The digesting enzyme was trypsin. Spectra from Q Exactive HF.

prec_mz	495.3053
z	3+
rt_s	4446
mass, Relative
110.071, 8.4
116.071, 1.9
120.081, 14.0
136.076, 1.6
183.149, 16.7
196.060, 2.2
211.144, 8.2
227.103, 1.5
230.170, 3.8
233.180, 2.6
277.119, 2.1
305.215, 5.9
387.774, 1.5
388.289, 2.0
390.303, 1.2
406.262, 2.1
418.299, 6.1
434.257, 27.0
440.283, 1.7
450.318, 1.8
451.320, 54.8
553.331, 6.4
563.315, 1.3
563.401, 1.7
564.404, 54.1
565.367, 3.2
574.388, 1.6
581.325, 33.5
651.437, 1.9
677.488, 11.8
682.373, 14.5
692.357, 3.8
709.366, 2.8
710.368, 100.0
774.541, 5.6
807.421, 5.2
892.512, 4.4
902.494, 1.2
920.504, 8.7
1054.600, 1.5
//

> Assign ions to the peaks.
451.320 -> y1 +K(+304.21), 564.404 -> y2 +L, 677.488 -> y3 +L, 774.541 -> y4 +P, 387.774 -> y4++, 434.257 -> b1 +(+304.21)-E, 581.325 -> b2 +F, 710.368 -> b3 +E, 807.421 -> b4 +P, 920.504 -> b5 +L, 563.315 -> b2-H2O, 692.357 -> b3-H2O, 902.494 -> b5-H2O, 406.262 -> a1, 553.331 -> a2, 682.373 -> a3, 892.512 -> a5, 183.149 -> int(PL-CO), 211.144 -> int(PL), 227.103 -> int(EP), 277.119 -> int(FE), 120.081 -> F immonium, 305.215 -> intact tag

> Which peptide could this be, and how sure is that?
(+304.21)-EFEPLLK(+304.21)
Conf.: 99%

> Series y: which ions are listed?
y1, y2, y3 and y4.